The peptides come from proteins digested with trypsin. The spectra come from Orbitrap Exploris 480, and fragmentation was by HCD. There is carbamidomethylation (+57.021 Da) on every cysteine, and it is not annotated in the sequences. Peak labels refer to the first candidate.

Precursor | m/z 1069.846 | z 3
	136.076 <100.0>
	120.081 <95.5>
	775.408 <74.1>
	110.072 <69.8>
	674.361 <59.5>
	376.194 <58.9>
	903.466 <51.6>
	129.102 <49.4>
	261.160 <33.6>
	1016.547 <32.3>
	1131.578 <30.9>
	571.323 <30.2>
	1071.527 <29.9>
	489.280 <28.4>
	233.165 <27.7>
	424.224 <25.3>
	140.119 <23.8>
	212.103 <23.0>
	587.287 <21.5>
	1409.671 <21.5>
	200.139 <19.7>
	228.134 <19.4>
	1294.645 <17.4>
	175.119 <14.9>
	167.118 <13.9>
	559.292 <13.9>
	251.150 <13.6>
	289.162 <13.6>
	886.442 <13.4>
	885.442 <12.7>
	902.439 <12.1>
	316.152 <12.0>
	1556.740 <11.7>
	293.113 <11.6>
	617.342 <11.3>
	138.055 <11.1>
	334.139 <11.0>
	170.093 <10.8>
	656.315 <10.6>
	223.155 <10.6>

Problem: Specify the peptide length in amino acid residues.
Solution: The peptide has 27 residues.

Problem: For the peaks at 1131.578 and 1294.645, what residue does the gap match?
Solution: They sit 163.067 apart, and that matches tyrosine (Y) (residue mass 163.063).

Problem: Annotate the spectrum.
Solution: 175.119 -> y1 +R, 289.162 -> y2 +N, 376.194 -> y3 +S, 489.280 -> y4 +I, 617.342 -> y5 +Q, 674.361 -> y6 +G, 775.408 -> y7 +T, 903.466 -> y8 +Q, 1016.547 -> y9 +L, 1131.578 -> y10 +D, 1294.645 -> y11 +Y, 1409.671 -> y12 +D, 1556.740 -> y13 +F, 261.160 -> b2 +IF, 424.224 -> b3 +Y, 587.287 -> b4 +Y, 902.439 -> b7 +IDS, 886.442 -> y8-NH3, 233.165 -> a2, 559.292 -> a4, 316.152 -> int(IDS), 334.139 -> int(DAF), 120.081 -> F immonium, 136.076 -> Y immonium

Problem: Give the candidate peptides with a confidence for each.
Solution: IFYYIDSLSYTVDAFDYDLQTGQISNR
Posterior probability: 99%

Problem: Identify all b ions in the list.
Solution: b2, b3, b4 and b7.